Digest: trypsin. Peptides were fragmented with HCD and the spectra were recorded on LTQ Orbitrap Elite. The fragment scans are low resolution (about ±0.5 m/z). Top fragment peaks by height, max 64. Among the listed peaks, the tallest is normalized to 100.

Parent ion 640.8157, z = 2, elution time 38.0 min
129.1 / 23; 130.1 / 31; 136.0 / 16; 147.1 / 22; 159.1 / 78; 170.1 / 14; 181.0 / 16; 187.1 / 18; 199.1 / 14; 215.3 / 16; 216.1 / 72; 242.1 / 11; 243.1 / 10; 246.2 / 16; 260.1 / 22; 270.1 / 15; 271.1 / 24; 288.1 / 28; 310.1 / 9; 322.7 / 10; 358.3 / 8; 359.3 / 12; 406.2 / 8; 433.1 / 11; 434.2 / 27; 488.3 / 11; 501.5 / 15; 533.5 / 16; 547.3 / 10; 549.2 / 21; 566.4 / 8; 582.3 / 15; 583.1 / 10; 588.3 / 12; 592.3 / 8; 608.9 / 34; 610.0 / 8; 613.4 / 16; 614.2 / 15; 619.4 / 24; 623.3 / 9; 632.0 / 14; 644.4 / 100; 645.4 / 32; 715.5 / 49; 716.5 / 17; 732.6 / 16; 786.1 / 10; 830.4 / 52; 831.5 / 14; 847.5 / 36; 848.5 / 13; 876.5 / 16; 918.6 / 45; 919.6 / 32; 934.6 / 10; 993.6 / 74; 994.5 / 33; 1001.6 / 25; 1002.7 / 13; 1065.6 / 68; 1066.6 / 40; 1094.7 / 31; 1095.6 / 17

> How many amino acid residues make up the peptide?
A total of 11 residues.

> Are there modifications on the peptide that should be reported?
Yes. Reportable: oxidation on M3.

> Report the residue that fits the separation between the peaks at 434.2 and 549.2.
A residue mass of 115.0, that of aspartate (D), matches the observed gap of 115.0.

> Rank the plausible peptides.
SQM(ox)ADIMELVK
P(correct): 99%

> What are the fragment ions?
  129.1 y1-18
  147.1 y1
  199.1 b2-17
  216.1 b2
  246.2 y2
  359.3 y3
  406.2 a4
  434.2 b4
  488.3 y4
  533.5 y9^2
  549.2 b5
  619.4 y5
  632.0 precursor-18^2
  644.4 b6-18
  645.4 b6-18 M+1
  715.5 y6-17
  716.5 y6-17 M+1
  732.6 y6
  830.4 y7-17
  831.5 y7-17 M+1
  847.5 y7
  848.5 y7 M+1
  918.6 y8
  919.6 y8 M+1
  1065.6 y9
  1066.6 y9 M+1